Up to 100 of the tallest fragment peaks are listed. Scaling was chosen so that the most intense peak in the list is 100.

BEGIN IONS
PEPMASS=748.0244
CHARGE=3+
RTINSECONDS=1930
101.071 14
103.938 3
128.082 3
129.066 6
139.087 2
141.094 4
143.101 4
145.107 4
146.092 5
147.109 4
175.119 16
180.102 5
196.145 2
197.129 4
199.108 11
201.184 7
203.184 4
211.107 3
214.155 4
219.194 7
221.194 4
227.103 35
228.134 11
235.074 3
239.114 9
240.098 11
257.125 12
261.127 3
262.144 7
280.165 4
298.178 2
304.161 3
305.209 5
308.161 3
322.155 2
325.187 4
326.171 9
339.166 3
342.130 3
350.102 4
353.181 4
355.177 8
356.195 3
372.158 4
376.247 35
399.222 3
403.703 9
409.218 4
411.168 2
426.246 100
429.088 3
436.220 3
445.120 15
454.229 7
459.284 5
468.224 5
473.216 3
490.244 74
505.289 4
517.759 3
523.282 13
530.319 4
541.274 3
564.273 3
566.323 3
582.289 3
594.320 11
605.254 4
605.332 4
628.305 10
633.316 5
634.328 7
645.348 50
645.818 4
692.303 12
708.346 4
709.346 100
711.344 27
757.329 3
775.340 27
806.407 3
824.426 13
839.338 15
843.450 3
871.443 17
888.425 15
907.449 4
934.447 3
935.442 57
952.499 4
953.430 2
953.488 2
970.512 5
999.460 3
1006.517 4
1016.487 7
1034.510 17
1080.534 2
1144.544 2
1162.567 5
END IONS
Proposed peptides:
#1 (itraq8)-AM(ox)ADPEVQQIM(diox)SDPAMR - 0.60
#2 (itraq8)-AM(ox)ADPEVQQIMSDPAM(diox)R - 0.25
Peaks accounted for, assuming the first: imm(Q) at 101.071 | y1 at 175.119 | tag ion at 305.209 | internal PEV-H2O at 308.161 | internal PEV at 326.171 | internal DPE at 342.130 | internal VQQ at 356.195 | b1 at 376.247 | y7-H2O++ at 411.168 | internal PEVQ at 454.229 | b2-CH4SO at 459.284 | b2 at 523.282 | b3-CH4SO at 530.319 | a3 at 566.323 | internal PEVQQ at 582.289 | b3 at 594.320 | b4-CH4SO at 645.348 | b4 at 709.346 | b5 at 806.407 | y7 at 839.338 | b6-CH4SO at 871.443 | a6 at 907.449 | b6 at 935.442 | b7-CH4SO at 970.512 | a7 at 1006.517 | b7 at 1034.510 | b8 at 1162.567

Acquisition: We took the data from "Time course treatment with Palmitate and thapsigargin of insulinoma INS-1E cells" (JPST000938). The sample was taken from Rattus rattus. Experimental condition: material: INS-1E insulinoma cells; strain: INS-1E. For digestion, trypsin was used. Spectra were recorded on LTQ Orbitrap Velos using HCD fragmentation.